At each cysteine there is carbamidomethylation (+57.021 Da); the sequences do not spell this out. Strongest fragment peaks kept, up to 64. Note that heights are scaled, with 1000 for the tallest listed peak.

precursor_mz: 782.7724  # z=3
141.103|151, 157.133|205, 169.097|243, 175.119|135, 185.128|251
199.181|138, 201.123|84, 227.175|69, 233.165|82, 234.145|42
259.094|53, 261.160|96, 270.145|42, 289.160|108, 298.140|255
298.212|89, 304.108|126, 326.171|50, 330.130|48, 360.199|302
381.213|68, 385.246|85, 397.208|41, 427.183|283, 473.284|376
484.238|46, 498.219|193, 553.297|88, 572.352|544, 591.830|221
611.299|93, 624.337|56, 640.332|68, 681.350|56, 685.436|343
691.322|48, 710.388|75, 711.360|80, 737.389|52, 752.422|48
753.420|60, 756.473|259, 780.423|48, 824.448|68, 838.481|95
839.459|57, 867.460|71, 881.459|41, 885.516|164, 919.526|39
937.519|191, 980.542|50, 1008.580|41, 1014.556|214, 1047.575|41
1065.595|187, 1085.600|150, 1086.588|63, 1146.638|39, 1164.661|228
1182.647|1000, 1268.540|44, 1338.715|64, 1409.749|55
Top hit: ALLSPDLAGVAGVPAEEAIVLANR
Probability: 0.99
Mods: none; Molecular formula: C104H176N28O33; Theoretical neutral mass: 2345.2955 Da; Precursor mass error: -0.0 ppm; Bond coverage: 17 of 23; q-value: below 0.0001; Order not fixed by the main ion series: A1-L2, P5-G9, V10-A11
Peak annotations: 1182.647 y11, 572.352 y5, 473.284 y4, 685.436 y6, 360.199 y3, 427.183 PAEE internal, 756.473 y7, 298.140 PAE internal, 185.128 b2, 169.097 PA internal, 1164.661 b13, 591.830 y11++, 1014.556 y9, 157.133 a2, 498.219 PAEEA internal, 1065.595 b12, 885.516 y8, 141.103 PA-CO internal, 1085.600 y10, 199.181 LL-CO internal, 175.119 y1, 289.160 y2, 838.481 b9, 611.299 PAEEAI internal, 298.212 b3, 553.297 PDLAGV internal, 385.246 b4, 201.123 LS internal, 227.175 LL internal, 259.094 EE internal, 326.171 PDL internal, 330.130 AEE internal, 1047.575 b12-H2O, 1008.580 b11, 397.208 PDLA internal, 1146.638 b13-H2O, 919.526 b10-H2O

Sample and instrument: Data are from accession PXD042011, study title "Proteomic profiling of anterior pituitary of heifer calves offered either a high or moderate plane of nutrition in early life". Derived from Bos taurus. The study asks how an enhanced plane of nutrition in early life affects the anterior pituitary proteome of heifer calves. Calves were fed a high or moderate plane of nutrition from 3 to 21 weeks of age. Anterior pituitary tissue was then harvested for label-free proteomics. Sample details: material: anterior pituitary; time: 21 weeks of age. Protease for the digest: trypsin. Spectra from Q Exactive HF, fragmentation method HCD.